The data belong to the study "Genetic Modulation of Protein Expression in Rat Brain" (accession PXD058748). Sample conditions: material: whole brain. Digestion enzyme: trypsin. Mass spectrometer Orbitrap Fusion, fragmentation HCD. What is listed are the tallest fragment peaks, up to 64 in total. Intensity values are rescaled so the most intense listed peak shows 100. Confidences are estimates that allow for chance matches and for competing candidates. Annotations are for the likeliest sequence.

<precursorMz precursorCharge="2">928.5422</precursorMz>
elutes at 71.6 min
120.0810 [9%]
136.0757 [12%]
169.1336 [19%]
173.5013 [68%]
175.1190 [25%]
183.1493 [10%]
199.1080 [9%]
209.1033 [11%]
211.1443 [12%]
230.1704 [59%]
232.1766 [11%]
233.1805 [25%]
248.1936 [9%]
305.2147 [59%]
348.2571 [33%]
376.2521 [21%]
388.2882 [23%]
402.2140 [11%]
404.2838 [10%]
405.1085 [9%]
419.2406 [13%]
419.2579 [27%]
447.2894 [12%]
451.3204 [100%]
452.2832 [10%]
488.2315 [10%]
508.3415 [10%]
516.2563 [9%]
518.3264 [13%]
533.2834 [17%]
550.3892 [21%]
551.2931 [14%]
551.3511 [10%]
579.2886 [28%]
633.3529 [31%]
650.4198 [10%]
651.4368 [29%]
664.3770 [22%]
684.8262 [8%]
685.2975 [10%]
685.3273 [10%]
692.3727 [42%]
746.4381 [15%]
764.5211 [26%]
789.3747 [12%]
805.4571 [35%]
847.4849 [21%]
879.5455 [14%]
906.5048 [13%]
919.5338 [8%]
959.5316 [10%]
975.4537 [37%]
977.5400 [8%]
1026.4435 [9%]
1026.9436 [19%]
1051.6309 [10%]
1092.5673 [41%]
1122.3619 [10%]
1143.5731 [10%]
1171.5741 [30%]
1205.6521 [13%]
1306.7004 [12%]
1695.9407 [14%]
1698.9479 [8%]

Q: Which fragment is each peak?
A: {"y1 +K[+304.2071]": 451.3204, "y2 +V": 550.3892, "y3 +T": 651.4368, "y4 +L": 764.5211, "y5 +D": 879.5455, "y7 +TA": 1051.6309, "b1 +[+304.2071]-N": 419.2579, "b2 +C[+57.0215]": 579.2886, "b3 +L": 692.3727, "b4 +L": 805.4571, "b5 +T": 906.5048, "b6 +A": 977.5400, "b7 +D": 1092.5673, "b8 +L": 1205.6521, "b9 +T": 1306.7004, "b6-18": 959.5316, "a2": 551.2931, "a3": 664.3770, "precursor-18^2": 919.5338, "tag ion": 305.2147}

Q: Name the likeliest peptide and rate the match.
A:
1. [+304.2071]-NC[+57.0215]LLTADLTVK[+304.2071] (firm)